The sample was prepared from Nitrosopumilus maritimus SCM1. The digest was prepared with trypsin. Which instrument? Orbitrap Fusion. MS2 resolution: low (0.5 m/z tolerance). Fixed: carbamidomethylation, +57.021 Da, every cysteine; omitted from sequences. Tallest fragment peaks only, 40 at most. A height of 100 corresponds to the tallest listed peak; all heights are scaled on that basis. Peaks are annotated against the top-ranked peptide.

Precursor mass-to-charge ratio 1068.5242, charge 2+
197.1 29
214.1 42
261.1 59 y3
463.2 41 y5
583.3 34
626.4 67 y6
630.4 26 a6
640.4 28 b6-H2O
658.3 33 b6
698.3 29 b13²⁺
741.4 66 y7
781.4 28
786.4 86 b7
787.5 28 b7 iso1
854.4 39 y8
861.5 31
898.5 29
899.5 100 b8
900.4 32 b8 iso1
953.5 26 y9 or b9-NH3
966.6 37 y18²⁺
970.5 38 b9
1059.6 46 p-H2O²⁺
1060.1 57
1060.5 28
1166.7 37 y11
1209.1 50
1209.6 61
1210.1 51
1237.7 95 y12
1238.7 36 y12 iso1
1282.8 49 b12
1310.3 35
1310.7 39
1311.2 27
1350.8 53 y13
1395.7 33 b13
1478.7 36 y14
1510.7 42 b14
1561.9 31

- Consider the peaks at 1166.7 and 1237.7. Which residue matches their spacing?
  The peaks are 71.0 apart, matching alanine (A) with residue mass 71.0.

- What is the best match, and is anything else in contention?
  GFTQSHQIAVNVLDYSDGGK (99%)

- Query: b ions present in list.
  b6, b7, b8, b9, b12, b13 and b14.